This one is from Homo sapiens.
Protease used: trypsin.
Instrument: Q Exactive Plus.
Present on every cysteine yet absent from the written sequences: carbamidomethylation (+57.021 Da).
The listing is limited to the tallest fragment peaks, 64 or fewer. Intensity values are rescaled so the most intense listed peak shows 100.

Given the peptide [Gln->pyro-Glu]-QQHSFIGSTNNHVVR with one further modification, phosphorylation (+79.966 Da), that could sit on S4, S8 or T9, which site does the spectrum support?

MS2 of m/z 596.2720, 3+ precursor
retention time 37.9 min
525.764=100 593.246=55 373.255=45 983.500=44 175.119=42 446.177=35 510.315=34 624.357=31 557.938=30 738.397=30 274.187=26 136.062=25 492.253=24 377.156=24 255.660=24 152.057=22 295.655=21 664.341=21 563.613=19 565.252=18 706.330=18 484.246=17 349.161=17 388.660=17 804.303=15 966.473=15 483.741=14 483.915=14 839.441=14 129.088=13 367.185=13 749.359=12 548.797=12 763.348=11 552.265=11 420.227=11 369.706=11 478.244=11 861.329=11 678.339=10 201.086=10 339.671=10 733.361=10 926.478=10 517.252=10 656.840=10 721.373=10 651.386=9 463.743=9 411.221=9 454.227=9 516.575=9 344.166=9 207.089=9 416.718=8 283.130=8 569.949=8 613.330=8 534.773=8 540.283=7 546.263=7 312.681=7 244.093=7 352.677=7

The answer is S4, corresponding to [Gln->pyro-Glu]-QQHS[Phospho]FIGSTNNHVVR. It is S4, and not S8, that fits y9^2 at 492.253, b6 at 804.303 and y9 at 983.500. The fragment evidence, y9^2 at 492.253, b6 at 804.303 and y9 at 983.500, agrees with S4 but not with T9.

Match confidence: firm, 99%
Fragment matches:
  175.119 y1
  255.660 y4^2
  274.187 y2
  312.681 y5^2
  349.161 a3
  369.706 y6^2
  373.255 y3
  377.156 b3
  411.221 y7-H2O^2
  420.227 y7^2
  446.177 b4-H3PO4
  463.743 y8^2
  483.741 y9-NH3^2
  484.246 y9-NH3^2 M+1
  492.253 y9^2
  510.315 y4
  516.575 y13^3
  540.283 y10-NH3^2
  548.797 y10^2
  563.613 precursor-H3PO4^3
  593.246 b5-H3PO4
  613.330 y11-H2O^2
  624.357 y5
  656.840 y12-H3PO4^2
  706.330 b6-H3PO4
  721.373 y6-NH3
  738.397 y6
  763.348 b7-H3PO4
  804.303 b6
  839.441 y7
  861.329 b7
  926.478 y8
  966.473 y9-NH3
  983.500 y9